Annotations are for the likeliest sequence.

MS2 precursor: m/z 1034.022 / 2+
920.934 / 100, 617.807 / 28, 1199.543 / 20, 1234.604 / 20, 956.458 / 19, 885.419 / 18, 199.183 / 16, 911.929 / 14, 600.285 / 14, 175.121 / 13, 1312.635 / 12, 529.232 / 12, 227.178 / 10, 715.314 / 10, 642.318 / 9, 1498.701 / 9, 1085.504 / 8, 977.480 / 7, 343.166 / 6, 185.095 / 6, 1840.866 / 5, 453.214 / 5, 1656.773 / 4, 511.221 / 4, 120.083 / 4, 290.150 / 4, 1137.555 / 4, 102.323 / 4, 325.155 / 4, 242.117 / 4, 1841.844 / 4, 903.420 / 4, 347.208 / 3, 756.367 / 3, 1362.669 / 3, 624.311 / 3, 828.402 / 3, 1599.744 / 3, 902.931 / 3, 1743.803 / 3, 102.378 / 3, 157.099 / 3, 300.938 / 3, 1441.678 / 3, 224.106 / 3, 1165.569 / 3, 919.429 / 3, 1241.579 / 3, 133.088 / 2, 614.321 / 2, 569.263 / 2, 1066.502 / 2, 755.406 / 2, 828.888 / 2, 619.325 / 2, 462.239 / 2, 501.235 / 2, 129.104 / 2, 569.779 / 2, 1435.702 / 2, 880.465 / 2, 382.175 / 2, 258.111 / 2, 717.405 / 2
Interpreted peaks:
175.12	y1
290.15	y2
453.21	y3
600.29	y4
715.31	y5
828.40	y6
885.42	y7
956.46	y8
1085.50	y9
1199.54	y10
1312.64	y11
1441.68	y12
1498.70	y13
1599.74	y14
1656.77	y15
828.89	y15++
1743.80	y16
1840.87	y17
920.93	y17++
977.48	y18++
227.18	b2
755.41	b8
911.93	y17-H2O++
199.18	a2
157.10	PS-CO internal
185.10	PS internal
224.11	PSG-H2O internal
242.12	PSG internal
258.11	EAG internal
343.17	PSGT internal
529.23	PSGTGE internal
120.08	immonium F
Top candidate: ILPSGTGEINEAGLDFYDR, near certain
PTMs: none
Chemical formula: C91H139N23O32
Explained intensity: 72%
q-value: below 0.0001
Protein: Glycoside hydrolase family 1 protein (CKN69_05800, A0A2R8A347)
Position in protein: 88-106
Precursor neutral mass: 2066.029 Da
Order not fixed by the main ion series: none

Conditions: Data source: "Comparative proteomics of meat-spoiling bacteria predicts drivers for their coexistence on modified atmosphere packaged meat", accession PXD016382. The digest was prepared with trypsin. Spectra were acquired by HCD fragmentation; the instrument was Q Exactive HF-X.